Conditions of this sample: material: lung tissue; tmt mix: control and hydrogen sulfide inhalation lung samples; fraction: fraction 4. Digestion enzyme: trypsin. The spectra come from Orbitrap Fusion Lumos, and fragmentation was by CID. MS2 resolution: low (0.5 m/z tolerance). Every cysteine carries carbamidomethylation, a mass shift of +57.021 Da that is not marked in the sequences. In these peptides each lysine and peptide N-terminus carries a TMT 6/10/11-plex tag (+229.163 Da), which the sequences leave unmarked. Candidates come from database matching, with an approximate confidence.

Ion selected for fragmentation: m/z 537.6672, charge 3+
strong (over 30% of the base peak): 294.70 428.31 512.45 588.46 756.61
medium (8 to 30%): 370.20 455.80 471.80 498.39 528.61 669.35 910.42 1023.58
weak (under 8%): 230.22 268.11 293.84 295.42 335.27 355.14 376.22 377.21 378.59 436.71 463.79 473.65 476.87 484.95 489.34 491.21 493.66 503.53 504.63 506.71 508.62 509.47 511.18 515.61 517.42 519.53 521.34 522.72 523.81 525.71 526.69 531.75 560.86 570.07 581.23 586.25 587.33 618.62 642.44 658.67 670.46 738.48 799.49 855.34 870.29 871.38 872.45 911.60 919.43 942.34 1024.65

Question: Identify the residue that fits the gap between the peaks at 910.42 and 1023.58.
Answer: The gap equals 113.16 and corresponds to leucine or isoleucine (L/I), which has a residue mass of 113.08.

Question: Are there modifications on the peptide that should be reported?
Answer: No.

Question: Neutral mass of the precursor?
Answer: Multiplying (m/z − 1.00728) by 3 gives a neutral mass of 1609.980 Da.

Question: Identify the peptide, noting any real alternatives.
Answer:
#1 LNIVSPGLPDK 99%

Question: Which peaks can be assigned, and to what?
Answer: y3^2+ 294.70, b5-H2O^2+ or b5-NH3^2+ 370.20, y1 376.22, y1 M+1 377.21, y6^2+ 428.31, b7^2+ 455.80, y7^2+ 471.80, y2 491.21, b8^2+ 512.45, y8^2+ 521.34, b9^2+ 560.86, y3 588.46, b4 669.35, b4 M+1 670.46, b5 756.61, b7 910.42, b7 M+1 911.60, b8 1023.58, b8 M+1 1024.65

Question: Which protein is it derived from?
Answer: Endoglin (ENG, P37176), residues 570 to 580 (shared; other genes: 4).

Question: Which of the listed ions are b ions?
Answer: b4, b5, b7, b8 and b9.

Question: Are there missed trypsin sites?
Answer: Missed sites: 0.